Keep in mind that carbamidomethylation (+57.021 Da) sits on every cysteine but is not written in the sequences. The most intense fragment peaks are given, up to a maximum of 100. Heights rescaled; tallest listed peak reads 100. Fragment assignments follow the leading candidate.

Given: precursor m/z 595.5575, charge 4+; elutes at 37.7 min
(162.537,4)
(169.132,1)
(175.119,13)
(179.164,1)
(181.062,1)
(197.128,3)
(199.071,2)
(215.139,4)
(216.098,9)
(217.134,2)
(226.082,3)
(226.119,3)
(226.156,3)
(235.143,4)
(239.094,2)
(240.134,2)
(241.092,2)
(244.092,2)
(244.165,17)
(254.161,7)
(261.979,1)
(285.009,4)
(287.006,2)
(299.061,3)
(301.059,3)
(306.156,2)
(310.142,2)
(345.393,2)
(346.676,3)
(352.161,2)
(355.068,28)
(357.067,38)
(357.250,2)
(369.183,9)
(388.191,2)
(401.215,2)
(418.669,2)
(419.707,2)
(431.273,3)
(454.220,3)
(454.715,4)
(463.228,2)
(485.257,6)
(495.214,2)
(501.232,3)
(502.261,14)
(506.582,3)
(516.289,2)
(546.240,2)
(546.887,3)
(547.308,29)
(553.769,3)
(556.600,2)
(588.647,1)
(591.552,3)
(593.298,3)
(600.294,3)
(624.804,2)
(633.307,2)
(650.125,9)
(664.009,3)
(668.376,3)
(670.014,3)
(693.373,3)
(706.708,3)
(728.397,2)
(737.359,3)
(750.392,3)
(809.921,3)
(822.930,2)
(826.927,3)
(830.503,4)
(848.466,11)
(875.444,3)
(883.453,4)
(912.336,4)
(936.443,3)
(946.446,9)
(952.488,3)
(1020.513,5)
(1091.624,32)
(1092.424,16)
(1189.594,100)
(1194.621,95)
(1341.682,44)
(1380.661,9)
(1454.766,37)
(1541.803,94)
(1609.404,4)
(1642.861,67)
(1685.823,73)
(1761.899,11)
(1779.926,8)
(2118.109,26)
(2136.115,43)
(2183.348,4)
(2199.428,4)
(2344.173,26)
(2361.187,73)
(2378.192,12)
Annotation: 169.132 int(PV-CO), 175.119 y1, 197.128 int(PV), 216.098 a2, 226.082 b2-H2O, 226.119 int(PQ), 244.092 b2, 369.183 b6++, 401.215 y3, 419.707 b7++, 454.220 b8-H2O++, 454.715 b8-NH3++, 463.228 b8++, 485.257 y8++, 501.232 b4, 502.261 y4, 593.298 b10++, 600.294 b5, 633.307 b11-NH3++, 670.014 y17+++, 737.359 b6, 952.488 y8-NH3, 1020.513 b9-H2O, 1194.621 y10, 1341.682 y11, 1454.766 y12, 1541.803 y13, 1642.861 y14, 1761.899 y15-H2O, 1779.926 y15, 2118.109 y18-H2O, 2136.115 y18
Ranked matches:
1. NEKEVHTSLFPQPVRDTPER | 99%
Chemical formula: C103H163N31O34
Monoisotopic mass: 2378.1979 Da
Precursor error: +1.3 ppm
Share of listed intensity explained: 46%
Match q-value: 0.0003
Precursor neutral mass: 2378.201 Da

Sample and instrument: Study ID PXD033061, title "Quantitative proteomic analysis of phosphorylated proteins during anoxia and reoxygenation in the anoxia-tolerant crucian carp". Source species: Carassius carassius. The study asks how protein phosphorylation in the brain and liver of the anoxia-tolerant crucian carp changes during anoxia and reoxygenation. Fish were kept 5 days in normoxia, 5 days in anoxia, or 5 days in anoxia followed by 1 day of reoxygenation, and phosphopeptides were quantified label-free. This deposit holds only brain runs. Experimental condition: material: brain; extract: phosphopeptides (TiO2 enrichment). The proteins were cleaved with trypsin. What were the spectra measured on? Q Exactive.